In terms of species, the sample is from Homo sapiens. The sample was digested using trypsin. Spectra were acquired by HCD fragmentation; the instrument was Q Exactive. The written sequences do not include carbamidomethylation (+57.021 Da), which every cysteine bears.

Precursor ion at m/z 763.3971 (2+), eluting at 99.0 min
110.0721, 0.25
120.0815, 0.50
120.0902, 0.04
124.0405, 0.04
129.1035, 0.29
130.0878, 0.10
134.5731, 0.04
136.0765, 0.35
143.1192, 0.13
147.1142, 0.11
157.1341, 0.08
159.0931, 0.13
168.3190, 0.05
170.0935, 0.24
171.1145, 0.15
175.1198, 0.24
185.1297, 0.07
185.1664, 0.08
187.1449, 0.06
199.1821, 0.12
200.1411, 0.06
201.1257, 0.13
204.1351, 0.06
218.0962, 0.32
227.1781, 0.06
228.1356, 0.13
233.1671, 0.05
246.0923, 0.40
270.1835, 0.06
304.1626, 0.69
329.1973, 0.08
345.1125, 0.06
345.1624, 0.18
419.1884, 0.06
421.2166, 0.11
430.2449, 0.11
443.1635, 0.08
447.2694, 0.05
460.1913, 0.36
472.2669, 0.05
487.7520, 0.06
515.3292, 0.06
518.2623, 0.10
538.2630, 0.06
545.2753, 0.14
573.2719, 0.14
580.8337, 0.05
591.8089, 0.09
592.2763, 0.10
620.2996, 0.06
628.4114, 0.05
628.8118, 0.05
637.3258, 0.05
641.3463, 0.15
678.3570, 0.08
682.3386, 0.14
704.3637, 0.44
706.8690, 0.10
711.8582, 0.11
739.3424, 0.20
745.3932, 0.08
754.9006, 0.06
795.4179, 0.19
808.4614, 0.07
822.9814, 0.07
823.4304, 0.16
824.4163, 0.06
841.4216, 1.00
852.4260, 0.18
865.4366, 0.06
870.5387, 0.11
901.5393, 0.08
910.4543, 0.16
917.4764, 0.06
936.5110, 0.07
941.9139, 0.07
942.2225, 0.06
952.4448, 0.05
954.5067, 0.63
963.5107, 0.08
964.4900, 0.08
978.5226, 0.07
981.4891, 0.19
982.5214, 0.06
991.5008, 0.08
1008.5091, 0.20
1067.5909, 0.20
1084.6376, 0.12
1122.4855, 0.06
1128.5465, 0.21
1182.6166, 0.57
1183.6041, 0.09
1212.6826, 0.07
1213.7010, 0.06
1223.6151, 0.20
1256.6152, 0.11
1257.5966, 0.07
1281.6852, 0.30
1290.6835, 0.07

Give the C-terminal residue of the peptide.
Arginine (R)

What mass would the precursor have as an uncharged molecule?
First m/z − 1.00728, then × 2: 1524.780 Da.

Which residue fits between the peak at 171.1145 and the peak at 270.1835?
The difference is 99.0690, which corresponds to valine (V), residue mass 99.0684.

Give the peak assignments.
y1 +R: 175.1198
y3 +PG: 329.1973
y4 +T: 430.2449
y5 +D: 545.2753
y6 +H: 682.3386
y7 +L: 795.4179
y8 +D: 910.4543
y9 +A: 981.4891
y10 +F: 1128.5465
y11 +Q: 1256.6152
y11 2+: 628.8118
b2 +VA: 171.1145
b3 +V: 270.1835
y11-NH3 2+: 620.2996
b9-H2O: 963.5107
b9-NH3: 964.4900
a2: 143.1192
H immonium: 110.0721
F immonium: 120.0815

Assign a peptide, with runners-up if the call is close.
{"VAVQFADLHDTPGR": "very strong, 99%"}